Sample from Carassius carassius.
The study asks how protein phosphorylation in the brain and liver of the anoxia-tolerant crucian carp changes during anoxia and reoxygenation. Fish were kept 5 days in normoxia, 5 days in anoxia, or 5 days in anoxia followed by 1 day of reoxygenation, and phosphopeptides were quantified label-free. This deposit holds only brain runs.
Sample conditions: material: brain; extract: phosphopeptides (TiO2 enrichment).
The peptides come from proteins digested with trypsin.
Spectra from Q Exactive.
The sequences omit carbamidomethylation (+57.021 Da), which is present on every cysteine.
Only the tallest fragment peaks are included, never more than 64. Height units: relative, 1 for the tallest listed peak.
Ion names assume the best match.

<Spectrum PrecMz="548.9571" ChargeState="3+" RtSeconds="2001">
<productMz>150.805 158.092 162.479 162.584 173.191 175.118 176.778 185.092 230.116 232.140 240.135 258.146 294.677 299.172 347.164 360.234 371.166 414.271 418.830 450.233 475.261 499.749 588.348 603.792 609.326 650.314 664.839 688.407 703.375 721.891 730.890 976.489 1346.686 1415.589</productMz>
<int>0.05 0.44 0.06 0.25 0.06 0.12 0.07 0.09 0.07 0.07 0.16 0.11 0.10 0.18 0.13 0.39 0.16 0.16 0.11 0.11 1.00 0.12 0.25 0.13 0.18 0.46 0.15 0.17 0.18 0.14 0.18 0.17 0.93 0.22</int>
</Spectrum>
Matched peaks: y(3) 360.234, y(4) 475.261, y(5) 588.348, y(5)++ 294.677, y(6) 703.375, y(11)++ 609.326, y(12) 1346.686, b(3) 299.172, y(12)-H2O++ 664.839, a(2) 158.092, internal-EK-H2O 240.135, internal-EK 258.146
Putative IDs:
* NAIEKLDGTDLN[Deamidated]GRK, probability 90%
Chemical formula: C68H117N21O26 | Theoretical neutral mass: 1643.8479 Da | Precursor error: +1.0 ppm | Share of listed intensity explained: 57% | Cleavages seen: 6 of 14 | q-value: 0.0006 | Observed mass: 1643.849 Da